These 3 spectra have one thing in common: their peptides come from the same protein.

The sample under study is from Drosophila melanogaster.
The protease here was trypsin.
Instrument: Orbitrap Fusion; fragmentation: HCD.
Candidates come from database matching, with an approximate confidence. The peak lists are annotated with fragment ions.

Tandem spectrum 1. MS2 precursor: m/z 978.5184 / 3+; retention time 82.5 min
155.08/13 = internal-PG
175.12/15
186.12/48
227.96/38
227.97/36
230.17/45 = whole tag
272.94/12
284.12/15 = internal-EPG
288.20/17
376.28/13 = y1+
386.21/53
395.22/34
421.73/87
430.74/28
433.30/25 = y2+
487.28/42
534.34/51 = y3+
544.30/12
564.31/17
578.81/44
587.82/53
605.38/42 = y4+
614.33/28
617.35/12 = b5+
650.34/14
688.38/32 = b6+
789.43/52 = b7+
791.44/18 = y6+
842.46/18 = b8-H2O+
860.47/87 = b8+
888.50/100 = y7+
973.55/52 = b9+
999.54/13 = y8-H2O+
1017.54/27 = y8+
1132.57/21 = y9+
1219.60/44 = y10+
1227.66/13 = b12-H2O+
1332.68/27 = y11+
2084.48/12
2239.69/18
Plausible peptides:
1) (tmt)-ATSAGATALNSAATALLSDEPGEATGK(tmt) (prob. 99%)

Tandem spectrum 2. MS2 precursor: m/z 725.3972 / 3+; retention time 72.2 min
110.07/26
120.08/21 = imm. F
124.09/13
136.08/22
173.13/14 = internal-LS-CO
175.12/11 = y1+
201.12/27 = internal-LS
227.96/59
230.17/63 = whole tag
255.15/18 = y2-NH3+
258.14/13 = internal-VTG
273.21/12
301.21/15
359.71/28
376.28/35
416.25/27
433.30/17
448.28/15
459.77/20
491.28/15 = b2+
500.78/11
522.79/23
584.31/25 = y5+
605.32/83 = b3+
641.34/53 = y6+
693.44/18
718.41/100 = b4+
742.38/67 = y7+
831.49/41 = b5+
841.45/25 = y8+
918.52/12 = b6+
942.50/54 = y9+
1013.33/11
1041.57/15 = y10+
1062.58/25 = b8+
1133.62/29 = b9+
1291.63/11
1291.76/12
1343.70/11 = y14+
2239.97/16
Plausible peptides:
1) (tmt)-FNNLLSSGAVTVTGPSQPR (prob. 99%)

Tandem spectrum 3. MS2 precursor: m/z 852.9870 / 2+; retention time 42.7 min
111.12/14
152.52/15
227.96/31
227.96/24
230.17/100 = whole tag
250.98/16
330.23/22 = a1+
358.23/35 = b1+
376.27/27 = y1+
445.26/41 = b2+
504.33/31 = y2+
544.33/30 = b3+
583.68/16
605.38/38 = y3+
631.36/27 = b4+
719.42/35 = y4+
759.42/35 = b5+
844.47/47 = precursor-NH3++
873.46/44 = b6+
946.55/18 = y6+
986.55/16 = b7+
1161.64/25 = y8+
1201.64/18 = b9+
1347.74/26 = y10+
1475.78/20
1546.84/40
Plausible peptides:
1) (tmt)-QSVSQNLNTQK(tmt) (prob. 99%)

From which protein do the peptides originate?
LD15904p (pzg, Q9VP57).

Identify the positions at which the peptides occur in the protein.
FNNLLSSGAVTVTGPSQPR (13-31), QSVSQNLNTQK (449-459), ATSAGATALNSAATALLSDEPGEATGK (521-547).

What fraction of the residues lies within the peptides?
Out of 996 residues, 57; that is 6%.